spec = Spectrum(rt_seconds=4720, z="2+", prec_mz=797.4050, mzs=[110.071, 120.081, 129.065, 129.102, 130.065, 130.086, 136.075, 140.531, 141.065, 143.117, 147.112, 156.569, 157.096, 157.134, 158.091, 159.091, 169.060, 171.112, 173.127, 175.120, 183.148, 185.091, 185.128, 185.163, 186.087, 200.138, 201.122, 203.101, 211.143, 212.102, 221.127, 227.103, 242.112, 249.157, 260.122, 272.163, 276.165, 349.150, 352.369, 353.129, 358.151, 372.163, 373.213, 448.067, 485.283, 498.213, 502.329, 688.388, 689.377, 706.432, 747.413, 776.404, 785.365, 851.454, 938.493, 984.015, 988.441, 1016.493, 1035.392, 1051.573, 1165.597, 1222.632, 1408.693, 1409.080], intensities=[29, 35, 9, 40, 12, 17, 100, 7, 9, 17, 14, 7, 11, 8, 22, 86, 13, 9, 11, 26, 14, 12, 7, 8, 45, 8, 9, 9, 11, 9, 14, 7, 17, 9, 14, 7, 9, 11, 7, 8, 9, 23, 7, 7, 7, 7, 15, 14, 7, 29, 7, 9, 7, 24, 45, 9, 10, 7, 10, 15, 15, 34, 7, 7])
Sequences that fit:
1. NAWGNLSYADLITR, 0.99
Modified residues: none | Explained intensity: 50% | Bond coverage: 10 of 13 | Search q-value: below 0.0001
Fragment assignments: 136.075 [Imm-Y], 158.091 [a2], 159.091 [Imm-W], 169.060 [b2-NH3], 173.127 [internal-LS-CO], 175.120 [y1], 186.087 [b2], 201.122 [internal-LS], 276.165 [y2], 358.151 [internal-WGN], 372.163 [b3], 502.329 [y4], 688.388 [y6], 851.454 [y7], 938.493 [y8], 1051.573 [y9], 1165.597 [y10], 1222.632 [y11], 1408.693 [y12]

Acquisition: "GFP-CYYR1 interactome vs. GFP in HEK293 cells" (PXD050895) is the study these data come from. Organism: Homo sapiens. Sample conditions: strain: HEK293; material: cell lysate; extract: GFP-Trap affinity pull-down. The digesting enzyme was trypsin. Note that the data were acquired on Q Exactive HF-X with HCD fragmentation.